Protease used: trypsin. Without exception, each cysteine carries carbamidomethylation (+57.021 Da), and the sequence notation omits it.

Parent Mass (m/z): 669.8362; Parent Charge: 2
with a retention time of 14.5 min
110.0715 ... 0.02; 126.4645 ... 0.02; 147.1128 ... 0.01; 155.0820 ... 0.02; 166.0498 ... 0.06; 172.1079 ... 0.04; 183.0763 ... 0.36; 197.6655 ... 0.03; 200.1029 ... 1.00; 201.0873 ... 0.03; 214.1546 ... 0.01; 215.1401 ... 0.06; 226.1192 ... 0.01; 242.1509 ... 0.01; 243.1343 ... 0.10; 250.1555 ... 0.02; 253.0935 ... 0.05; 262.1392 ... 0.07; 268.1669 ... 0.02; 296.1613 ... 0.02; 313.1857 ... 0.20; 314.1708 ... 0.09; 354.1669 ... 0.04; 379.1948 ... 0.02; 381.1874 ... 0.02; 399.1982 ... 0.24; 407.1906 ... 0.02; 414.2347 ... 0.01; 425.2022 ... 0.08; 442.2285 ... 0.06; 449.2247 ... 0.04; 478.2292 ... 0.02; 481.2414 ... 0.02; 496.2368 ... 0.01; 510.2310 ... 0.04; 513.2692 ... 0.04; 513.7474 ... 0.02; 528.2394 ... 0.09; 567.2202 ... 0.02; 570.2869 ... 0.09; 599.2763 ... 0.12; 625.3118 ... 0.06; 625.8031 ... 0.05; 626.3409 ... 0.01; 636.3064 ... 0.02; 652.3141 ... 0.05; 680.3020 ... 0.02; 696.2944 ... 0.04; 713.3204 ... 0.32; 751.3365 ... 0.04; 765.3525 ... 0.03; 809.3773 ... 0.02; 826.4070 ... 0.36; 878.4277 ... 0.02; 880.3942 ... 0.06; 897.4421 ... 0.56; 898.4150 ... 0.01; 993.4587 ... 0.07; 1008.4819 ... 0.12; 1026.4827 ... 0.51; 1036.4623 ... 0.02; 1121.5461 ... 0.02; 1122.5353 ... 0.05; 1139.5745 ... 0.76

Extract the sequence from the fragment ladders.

The uncharged mass of the precursor at m/z 669.8362 (2+) is 1337.658 Da.

y series, read from the C-terminus, beginning at water plus a proton (19.018):
y1 147.1128: +128.0950 = K
y2 262.1392: +115.0264 = D
y3 399.1982: +137.0590 = H
y4 528.2394: +129.0412 = E
y5 599.2763: +71.0369 = A
y6 713.3204: +114.0441 = N
y7 826.4070: +113.0866 = L/I
y8 897.4421: +71.0351 = A
y9 1026.4827: +129.0406 = E
y10 1139.5745: +113.0918 = L/I
From the end of the y ladder to the whole peptide (MH+): 199.09 = a gap that fits A + Q (order open)

The b series goes from the N-terminus, and its starting value is a proton (1.007):
b2 200.1029: +199.0956 = a gap that fits A + Q (order open)
b3 313.1857: +113.0828 = L/I
b4 442.2285: +129.0428 = E
b5 513.2692: +71.0407 = A

Partial sequence: {199.0956}LEALNAEHDK. L stands for leucine or isoleucine, which have the same mass.

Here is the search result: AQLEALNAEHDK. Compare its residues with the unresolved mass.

The gap of 199.0956 is AQ, calculated 199.096.
Calculated mass 1337.658 Da; observed 1337.658 Da.

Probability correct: 99%
Annotation:
147.1128	y1
262.1392	y2
399.1982	y3
528.2394	y4
599.2763	y5
713.3204	y6
826.4070	y7
897.4421	y8
449.2247	y8++
1026.4827	y9
513.7474	y9++
1139.5745	y10
570.2869	y10++
200.1029	b2
313.1857	b3
442.2285	b4
513.2692	b5
381.1874	y3-H2O
510.2310	y4-H2O
696.2944	y6-NH3
809.3773	y7-NH3
1008.4819	y9-H2O
1122.5353	y10-NH3
625.3118	y11-H2O++
625.8031	y11-NH3++
183.0763	b2-NH3
296.1613	b3-NH3
425.2022	b4-NH3
496.2368	b5-NH3
172.1079	a2
414.2347	a4
201.0873	int. EA
214.1546	int. QL-CO
215.1401	int. LE-CO
242.1509	int. QL
243.1343	int. LE
253.0935	int. HD
314.1708	int. LEA
110.0715	H immonium